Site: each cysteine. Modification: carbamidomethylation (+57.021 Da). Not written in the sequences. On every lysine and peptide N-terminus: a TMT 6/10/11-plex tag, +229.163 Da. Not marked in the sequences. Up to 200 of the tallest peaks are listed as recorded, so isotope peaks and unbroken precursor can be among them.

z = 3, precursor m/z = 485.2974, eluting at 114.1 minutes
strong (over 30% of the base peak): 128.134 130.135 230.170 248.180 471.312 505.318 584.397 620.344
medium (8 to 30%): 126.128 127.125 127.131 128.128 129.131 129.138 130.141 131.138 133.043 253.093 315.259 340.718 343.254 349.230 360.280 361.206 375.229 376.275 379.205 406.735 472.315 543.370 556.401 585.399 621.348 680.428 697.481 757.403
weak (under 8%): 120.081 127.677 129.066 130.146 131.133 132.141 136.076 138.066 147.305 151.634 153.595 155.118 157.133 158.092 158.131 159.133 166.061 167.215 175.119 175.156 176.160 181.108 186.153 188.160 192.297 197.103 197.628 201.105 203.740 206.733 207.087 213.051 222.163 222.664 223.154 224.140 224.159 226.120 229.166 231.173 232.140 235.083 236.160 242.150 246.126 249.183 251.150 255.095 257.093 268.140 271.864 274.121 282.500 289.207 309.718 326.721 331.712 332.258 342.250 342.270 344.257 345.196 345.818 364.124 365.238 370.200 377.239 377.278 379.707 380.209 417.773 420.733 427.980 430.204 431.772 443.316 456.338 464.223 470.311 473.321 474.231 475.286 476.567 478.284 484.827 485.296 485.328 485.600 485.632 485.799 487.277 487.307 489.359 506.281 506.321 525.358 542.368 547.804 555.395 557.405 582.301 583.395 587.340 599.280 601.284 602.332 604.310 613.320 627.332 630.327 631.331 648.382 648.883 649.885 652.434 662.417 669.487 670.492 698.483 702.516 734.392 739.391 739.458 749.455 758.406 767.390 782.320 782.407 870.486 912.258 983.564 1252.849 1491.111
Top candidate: IQLIHDEK 0.99
Formula: C60[13C]8H114N14[15N]2O18; Calculated mass: 1452.8706 Da; Share of listed intensity explained: 71%; Backbone bonds with an ion: 7 of 7; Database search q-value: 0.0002; Protein match: Protein AHNAK2 (AHNAK2, Q8IVF2); Protein positions: 648-655; Neutral mass: 1452.870 Da; Order not fixed by the main ion series: none
Ions assigned:
126.128  reporter ion
127.125  reporter ion
127.131  reporter ion
128.128  reporter ion
128.134  reporter ion
129.131  reporter ion
129.138  reporter ion
130.135  reporter ion
130.141  reporter ion
130.146  reporter ion
131.133  reporter ion
131.138  reporter ion
132.141  reporter ion 13C
223.154  internal IH-CO
230.170  intact tag
231.173  intact tag 13C
242.150  internal QL
251.150  internal IH
253.093  internal HD
315.259  a1
343.254  b1
344.257  b1 13C
370.200  y4-H2O++
376.275  y1
377.278  y1 13C
379.205  y4++
379.707  y4++ 13C
380.209  y4++ 13C2
417.773  b5++
443.316  a2
471.312  b2
472.315  b2 13C
473.321  b2 13C2
475.286  b6++
485.296  precursor+++
485.632  precursor+++ 13C
487.307  y2-H2O
505.318  y2
506.321  y2 13C
547.804  y7-NH3++
556.401  a3
557.405  a3 13C
584.397  b3
585.399  b3 13C
602.332  y3-H2O
620.344  y3
621.348  y3 13C
669.487  a4
670.492  a4 13C
697.481  b4
698.483  b4 13C
739.391  y4-H2O
757.403  y4
758.406  y4 13C
870.486  y5
983.564  y6

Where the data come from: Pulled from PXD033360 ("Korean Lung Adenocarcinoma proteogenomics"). The sample comes from Homo sapiens. Experimental condition: material: lung tissue; clinical group: never-smoker lung adenocarcinoma without EGFR or ALK alteration; extract: tryptic peptides, high-pH reversed-phase fraction, global proteome; fraction: 4. Cleaved with trypsin. The fragmentation method was HCD, and the measurements were made on Q Exactive.